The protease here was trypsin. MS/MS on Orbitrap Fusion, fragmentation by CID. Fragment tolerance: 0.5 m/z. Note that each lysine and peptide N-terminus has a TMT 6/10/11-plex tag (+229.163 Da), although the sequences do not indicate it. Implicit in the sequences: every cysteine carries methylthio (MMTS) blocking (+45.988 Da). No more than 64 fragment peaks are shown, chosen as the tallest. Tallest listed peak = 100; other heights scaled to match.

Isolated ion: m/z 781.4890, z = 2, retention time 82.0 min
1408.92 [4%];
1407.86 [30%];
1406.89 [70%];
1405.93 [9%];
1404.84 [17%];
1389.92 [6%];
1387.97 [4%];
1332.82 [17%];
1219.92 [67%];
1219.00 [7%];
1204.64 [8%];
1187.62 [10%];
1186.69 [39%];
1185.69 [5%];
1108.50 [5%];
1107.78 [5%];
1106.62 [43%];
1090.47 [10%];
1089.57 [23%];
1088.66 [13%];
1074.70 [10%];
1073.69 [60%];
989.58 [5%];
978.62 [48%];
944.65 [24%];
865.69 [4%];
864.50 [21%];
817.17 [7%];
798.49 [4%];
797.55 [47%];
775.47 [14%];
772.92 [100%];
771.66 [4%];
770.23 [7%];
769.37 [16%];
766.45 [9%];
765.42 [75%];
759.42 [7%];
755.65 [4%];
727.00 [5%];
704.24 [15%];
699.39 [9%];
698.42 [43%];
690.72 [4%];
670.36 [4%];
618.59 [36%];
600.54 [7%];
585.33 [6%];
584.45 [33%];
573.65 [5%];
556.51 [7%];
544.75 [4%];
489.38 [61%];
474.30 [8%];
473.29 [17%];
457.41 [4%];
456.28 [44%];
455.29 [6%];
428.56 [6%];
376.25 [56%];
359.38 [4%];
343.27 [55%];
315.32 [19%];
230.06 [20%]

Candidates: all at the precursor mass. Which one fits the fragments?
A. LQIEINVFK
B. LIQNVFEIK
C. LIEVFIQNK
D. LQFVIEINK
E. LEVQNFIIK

LIQNVFEIK, option B. In terms of matched b and y ions, the counts are 7 for A, 16 for B, 10 for C, 7 for D and 8 for E.

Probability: 99%
Matched peaks: a1 = 315.32; b1 = 343.27; y1-NH3 = 359.38; y1 = 376.25; b2 = 456.28; b2 13C = 457.41; y2 = 489.38; a3 = 556.51; b3 = 584.45; b3 13C = 585.33; y3-H2O = 600.54; y3 = 618.59; b4 = 698.42; b4 13C = 699.39; y4 = 765.42; y4 13C = 766.45; prec-H2O 2+ = 772.92; b5 = 797.55; b5 13C = 798.49; y5 = 864.50; y5 13C = 865.69; b6 = 944.65; y6 = 978.62; b7 = 1073.69; b7 13C = 1074.70; y7-H2O = 1088.66; y7-NH3 = 1089.57; y7-NH3 13C = 1090.47; y7 = 1106.62; y7 13C = 1107.78; b8 = 1186.69; b8 13C = 1187.62; y8 = 1219.92